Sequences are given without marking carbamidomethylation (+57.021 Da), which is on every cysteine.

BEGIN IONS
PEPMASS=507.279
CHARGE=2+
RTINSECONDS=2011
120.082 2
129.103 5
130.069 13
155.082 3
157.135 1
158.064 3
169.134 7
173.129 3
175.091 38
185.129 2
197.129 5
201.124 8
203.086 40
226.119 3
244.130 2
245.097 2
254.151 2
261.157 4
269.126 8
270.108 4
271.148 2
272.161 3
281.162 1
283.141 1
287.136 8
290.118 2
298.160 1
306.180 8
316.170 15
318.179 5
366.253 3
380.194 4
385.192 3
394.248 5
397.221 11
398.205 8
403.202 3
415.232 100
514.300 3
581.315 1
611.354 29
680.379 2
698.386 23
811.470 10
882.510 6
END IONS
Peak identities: 415.232 y4; 203.086 b2; 175.091 a2; 611.354 y6; 698.386 y7; 316.170 b3; 397.221 y4-H2O; 811.470 y8; 269.126 PGN internal; 201.124 LS internal; 398.205 y4-NH3; 306.180 y6++; 169.134 PV-CO internal; 882.510 y9; 129.103 y1-H2O; 318.179 y3; 197.129 PV internal; 261.157 y2; 173.129 LS-CO internal; 155.082 PG internal; 385.192 b4-H2O; 514.300 y5; 272.161 ALS internal; 403.202 b4; 254.151 VPG internal; 244.130 y2-NH3; 185.129 AL internal; 680.379 y7-H2O; 157.135 AL-CO internal; 298.160 b3-H2O; 581.315 b6-H2O
Proposed peptides:
  MALSPVPGNK (prob. 99%)
Share of listed intensity explained: 87%; Bond coverage: 8 of 9; Precursor neutral mass: 1012.543 Da; Order not shown by the fragments: N9-K10

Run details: Sample species: Homo sapiens. Frag. method: HCD.